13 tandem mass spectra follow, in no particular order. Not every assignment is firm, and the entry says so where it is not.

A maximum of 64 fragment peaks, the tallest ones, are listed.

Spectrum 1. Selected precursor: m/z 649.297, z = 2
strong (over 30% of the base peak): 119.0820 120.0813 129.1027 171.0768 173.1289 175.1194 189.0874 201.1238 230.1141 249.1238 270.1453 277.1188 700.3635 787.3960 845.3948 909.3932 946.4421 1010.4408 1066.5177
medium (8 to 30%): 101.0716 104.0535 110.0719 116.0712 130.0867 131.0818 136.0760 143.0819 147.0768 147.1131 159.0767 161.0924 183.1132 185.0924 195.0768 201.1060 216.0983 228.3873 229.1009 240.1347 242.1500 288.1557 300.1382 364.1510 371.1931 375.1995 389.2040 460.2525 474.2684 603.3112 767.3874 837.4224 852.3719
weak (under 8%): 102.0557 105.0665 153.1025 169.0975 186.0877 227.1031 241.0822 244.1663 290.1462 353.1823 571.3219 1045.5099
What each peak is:
270.1453 → b3-H2O
175.1194 → y1
189.0874 → b2
1010.4408 → y10
909.3932 → y9
946.4421 → y10-CH4SO
845.3948 → y9-CH4SO
171.0768 → b2-H2O
161.0924 → a2
460.2525 → y4
371.1931 → b4-H2O
852.3719 → y8
389.2040 → b4
216.0983 → TGG internal
288.1557 → b3
104.0535 → imm. M
290.1462 → y2
1045.5099 → y11-CH4SO
ID: STVTGGM(ox)GMGLDR
Probability correct: 60%
Lower-ranked matches: STVTGGMGM(ox)GLDR 40%
Too few site-determining ions to place the modification firmly.

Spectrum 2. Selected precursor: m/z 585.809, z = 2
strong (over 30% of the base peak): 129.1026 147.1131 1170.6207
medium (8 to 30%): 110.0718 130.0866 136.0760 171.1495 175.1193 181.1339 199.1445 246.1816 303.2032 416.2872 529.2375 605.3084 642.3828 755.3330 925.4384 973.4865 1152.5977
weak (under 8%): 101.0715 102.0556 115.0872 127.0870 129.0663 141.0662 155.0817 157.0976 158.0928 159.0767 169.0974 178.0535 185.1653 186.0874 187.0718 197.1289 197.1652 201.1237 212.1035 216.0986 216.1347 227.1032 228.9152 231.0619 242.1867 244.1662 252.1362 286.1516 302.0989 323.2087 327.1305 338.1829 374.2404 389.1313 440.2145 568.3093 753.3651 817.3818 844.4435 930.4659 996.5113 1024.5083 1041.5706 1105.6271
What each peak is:
1170.6207 → p
129.1026 → y1-H2O
147.1131 → y1
130.0866 → y1-NH3
529.2375 → b4
925.4384 → b8
642.3828 → y6
303.2032 → y3
755.3330 → b6
416.2872 → y4
246.1816 → y2
102.0556 → a1
996.5113 → a9
1024.5083 → b9
101.0715 → imm. Q
1041.5706 → y9
ID: EQRDPELGVK
Probability correct: 99%
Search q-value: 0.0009

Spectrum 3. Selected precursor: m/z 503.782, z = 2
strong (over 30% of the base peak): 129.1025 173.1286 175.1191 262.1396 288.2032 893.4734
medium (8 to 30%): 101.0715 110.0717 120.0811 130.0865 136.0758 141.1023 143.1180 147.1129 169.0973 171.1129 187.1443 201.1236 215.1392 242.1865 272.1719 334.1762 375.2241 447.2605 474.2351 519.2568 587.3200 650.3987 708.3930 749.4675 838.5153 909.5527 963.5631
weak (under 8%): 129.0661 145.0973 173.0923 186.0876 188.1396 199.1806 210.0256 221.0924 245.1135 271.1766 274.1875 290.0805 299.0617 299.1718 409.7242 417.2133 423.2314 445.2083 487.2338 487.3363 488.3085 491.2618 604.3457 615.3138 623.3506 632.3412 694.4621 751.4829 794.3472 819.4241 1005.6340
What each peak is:
893.4734 → y8
262.1396 → y2
334.1762 → GYL internal
136.0758 → imm. Y
101.0715 → imm. Q
708.3930 → y6
171.1129 → b2
375.2241 → y3
519.2568 → b5
447.2605 → GYLI internal
143.1180 → a2
488.3085 → y4
632.3412 → b6
409.7242 → y7-H2O++
299.1718 → b3
615.3138 → b6-NH3
491.2618 → a5
604.3457 → a6
819.4241 → y7-NH3
245.1135 → y2-NH3
271.1766 → a3
ID: IGQGYLIKD
Probability correct: 99%
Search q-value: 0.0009

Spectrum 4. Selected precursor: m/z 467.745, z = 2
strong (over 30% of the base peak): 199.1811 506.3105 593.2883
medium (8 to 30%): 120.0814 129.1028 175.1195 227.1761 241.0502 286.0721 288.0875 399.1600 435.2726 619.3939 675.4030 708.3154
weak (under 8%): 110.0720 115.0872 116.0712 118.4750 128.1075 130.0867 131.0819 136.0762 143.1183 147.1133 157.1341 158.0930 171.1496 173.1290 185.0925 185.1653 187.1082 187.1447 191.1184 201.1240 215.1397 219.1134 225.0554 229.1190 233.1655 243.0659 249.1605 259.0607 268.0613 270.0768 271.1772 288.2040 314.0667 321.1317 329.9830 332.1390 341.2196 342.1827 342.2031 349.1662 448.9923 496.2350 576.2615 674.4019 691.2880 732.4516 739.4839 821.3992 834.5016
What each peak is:
593.2883 → y4
199.1811 → a2
708.3154 → y5
175.1195 → y1
120.0814 → imm. F
227.1761 → b2
496.2350 → y3
332.1390 → y2-NH3
201.1240 → ID-CO internal
342.2031 → b3
821.3992 → y6
576.2615 → y4-NH3
349.1662 → y2
158.0930 → y1-NH3
691.2880 → y5-NH3
229.1190 → ID internal
ID: LIDPFC(pam)R
Probability correct: 90%
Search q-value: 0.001

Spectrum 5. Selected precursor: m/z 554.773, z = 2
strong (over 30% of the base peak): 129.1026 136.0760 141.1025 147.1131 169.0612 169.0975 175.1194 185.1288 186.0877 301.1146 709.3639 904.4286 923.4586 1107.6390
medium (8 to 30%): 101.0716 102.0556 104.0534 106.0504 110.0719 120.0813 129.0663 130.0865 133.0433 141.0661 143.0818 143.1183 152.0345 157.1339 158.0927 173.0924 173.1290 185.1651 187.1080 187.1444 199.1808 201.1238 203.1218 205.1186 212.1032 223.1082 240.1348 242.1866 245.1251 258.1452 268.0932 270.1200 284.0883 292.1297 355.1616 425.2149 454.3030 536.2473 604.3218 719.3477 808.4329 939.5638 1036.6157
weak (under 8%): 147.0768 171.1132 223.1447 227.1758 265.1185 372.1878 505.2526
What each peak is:
186.0877 → b2
923.4586 → y8
169.0612 → b2-NH3
136.0760 → imm. Y
709.3639 → y6
301.1146 → b3
904.4286 → b8
284.0883 → b3-NH3
205.1186 → y2
808.4329 → y7
101.0716 → imm. Q
158.0927 → a2
187.1080 → y2-H2O
106.0504 → y1
505.2526 → GRYQ internal
ID: GQDVGRYQVS
Probability correct: 99%
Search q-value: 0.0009

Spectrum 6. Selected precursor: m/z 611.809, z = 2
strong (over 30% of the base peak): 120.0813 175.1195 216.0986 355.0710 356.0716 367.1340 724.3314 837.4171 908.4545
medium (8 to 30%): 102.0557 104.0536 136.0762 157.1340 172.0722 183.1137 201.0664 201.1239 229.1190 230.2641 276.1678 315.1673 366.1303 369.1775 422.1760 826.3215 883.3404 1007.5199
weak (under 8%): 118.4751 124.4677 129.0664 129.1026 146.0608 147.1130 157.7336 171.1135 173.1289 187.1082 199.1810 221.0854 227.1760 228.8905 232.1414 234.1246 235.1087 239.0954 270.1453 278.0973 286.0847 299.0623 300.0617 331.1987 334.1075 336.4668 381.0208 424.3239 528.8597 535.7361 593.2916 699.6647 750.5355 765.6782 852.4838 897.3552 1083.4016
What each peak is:
216.0986 → b2
908.4545 → y7
837.4171 → y6
724.3314 → y5
175.1195 → y1
315.1673 → b3
104.0536 → imm. M
1007.5199 → y8
369.1775 → b4-NH3
593.2916 → y4
ID: TNVALMC(pam)MLR
Probability correct: 70%
Lower-ranked matches: something unlisted 30%

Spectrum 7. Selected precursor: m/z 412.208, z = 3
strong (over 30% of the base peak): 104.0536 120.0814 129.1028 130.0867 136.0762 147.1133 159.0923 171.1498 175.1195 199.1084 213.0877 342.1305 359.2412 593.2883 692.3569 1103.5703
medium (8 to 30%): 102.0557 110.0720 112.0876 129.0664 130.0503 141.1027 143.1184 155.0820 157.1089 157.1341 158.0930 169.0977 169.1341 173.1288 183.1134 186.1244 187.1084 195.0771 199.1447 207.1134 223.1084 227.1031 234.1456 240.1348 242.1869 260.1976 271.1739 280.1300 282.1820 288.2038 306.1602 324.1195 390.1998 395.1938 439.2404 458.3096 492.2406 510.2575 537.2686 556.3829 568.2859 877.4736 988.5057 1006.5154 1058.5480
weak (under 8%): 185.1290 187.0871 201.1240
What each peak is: nothing assigned
ID: none found

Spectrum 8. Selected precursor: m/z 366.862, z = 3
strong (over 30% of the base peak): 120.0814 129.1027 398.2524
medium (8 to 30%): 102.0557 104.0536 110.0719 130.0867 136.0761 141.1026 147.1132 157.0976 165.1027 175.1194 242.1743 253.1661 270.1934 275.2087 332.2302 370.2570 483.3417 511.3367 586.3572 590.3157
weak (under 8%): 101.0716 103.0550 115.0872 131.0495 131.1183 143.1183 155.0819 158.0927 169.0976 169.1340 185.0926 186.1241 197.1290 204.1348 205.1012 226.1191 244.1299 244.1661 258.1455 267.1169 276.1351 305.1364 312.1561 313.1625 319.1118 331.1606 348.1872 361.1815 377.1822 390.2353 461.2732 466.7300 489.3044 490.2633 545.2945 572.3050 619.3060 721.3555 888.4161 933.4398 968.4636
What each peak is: nothing assigned
ID: no reliable match

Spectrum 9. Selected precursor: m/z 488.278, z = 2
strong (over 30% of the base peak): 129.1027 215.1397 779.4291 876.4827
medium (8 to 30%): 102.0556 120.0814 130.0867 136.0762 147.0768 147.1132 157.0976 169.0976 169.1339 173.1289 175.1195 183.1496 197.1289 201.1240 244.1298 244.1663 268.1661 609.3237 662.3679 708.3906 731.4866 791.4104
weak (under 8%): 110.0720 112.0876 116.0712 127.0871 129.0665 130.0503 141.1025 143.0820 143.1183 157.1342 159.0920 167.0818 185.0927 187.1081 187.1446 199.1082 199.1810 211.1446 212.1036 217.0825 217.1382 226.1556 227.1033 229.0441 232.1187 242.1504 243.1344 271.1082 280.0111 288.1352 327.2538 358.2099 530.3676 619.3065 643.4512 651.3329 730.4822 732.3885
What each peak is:
876.4827 → y8
129.1027 → y1-H2O
779.4291 → y7
609.3237 → y5
147.1132 → y1
197.1289 → b2
130.0867 → y1-NH3
708.3906 → y6
169.1339 → a2
268.1661 → b3
ID: VPAVPETLK with a sodium ion in place of a proton (+21.982 Da) (unlocalised)
Probability correct: 90%

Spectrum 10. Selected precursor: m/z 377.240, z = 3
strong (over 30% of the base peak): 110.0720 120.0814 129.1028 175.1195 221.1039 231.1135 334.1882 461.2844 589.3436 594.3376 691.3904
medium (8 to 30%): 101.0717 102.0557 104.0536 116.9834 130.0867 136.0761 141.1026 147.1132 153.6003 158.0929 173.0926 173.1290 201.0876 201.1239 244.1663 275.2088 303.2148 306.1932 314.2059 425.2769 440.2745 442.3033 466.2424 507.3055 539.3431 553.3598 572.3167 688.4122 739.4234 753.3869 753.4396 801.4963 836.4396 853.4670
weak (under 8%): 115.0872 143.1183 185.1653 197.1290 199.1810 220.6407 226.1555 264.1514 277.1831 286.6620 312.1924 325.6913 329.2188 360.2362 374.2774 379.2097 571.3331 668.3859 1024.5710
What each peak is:
589.3436 → y4
175.1195 → y1
461.2844 → y3
688.4122 → y5
572.3167 → y4-NH3
442.3033 → b4
314.2059 → SLL internal
801.4963 → y6
158.0929 → y1-NH3
101.0717 → imm. Q
425.2769 → b4-NH3
312.1924 → b3-NH3
571.3331 → y4-H2O
360.2362 → y2
286.6620 → y4-NH3++
329.2188 → b3
ID: KSLLVQTK(cam)R
Probability correct: 75%
Lower-ranked matches: something unlisted 25%

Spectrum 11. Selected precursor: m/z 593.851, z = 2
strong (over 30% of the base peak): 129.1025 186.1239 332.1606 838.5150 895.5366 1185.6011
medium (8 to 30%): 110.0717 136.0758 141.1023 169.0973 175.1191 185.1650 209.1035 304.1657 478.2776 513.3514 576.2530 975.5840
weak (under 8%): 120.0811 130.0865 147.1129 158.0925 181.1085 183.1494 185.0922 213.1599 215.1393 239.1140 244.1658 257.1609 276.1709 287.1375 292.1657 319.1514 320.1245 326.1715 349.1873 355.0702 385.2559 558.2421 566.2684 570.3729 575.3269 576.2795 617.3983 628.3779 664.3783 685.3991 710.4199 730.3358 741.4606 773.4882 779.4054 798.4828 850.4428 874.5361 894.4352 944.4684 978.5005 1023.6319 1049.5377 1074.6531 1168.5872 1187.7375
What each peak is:
838.5150 → y7
332.1606 → b2-NH3
129.1025 → y1-H2O
513.3514 → y4
136.0758 → imm. Y
1023.6319 → y8
147.1129 → y1
244.1658 → y2
130.0865 → y1-NH3
349.1873 → b2
628.3779 → y5
741.4606 → y6
326.1715 → PLD internal
ID: YK(cam)PLDLRPK
Probability correct: 70%
Lower-ranked matches: something unlisted 30%

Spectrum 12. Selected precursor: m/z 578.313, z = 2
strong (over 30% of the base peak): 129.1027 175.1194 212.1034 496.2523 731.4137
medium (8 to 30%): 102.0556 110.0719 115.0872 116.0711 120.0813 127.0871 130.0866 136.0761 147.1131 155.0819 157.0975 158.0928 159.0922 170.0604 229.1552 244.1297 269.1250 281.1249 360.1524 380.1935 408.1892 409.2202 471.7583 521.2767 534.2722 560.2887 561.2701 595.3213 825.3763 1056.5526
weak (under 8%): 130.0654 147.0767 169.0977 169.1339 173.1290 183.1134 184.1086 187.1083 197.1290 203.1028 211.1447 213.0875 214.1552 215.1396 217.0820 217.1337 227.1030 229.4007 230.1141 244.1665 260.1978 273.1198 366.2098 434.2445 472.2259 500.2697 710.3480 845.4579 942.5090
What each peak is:
731.4137 → y6
129.1027 → a2
212.1034 → GGP internal
147.1131 → y1
521.2767 → y4
1056.5526 → y10
130.0866 → y1-NH3
471.7583 → y8++
269.1250 → GPN internal
408.1892 → b5-NH3
157.0975 → b2
845.4579 → y7
472.2259 → PLSC(pam) internal
260.1978 → y2
366.2098 → y6++
434.2445 → y3
500.2697 → y9++
942.5090 → y8
ID: VGGPNPLSC(pam)LK
Probability correct: 75%
Lower-ranked matches: something unlisted 25%

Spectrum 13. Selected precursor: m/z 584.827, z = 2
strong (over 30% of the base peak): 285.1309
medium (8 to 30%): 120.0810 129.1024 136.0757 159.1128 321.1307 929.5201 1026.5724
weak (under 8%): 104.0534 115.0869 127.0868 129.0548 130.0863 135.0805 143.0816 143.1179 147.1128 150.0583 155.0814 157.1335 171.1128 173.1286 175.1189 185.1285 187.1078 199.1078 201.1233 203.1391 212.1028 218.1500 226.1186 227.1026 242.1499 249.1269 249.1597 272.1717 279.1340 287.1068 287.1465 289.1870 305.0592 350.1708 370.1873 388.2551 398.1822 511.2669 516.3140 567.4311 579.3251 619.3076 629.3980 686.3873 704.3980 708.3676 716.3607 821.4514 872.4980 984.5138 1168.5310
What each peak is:
1026.5724 → y10
129.1024 → y1-H2O
929.5201 → y9
147.1128 → y1
218.1500 → y2
212.1028 → PGG internal
629.3980 → y6
872.4980 → y8
289.1870 → y3
115.0869 → a2
130.0863 → y1-NH3
201.1233 → y2-NH3
143.0816 → b2
398.1822 → PGGW internal
388.2551 → y4
226.1186 → APG internal
516.3140 → y5
242.1499 → VAA internal
511.2669 → PGGWL internal
ID: AAPGGWLQVAAK
Probability correct: 99%
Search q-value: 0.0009

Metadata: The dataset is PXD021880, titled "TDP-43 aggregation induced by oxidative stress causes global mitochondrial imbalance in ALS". Taxonomy: Mus musculus. The proteins were cleaved with trypsin. The data come from Q Exactive HF. Processing: isotope clusters collapsed and converted to charge 1; other peaks left as measured.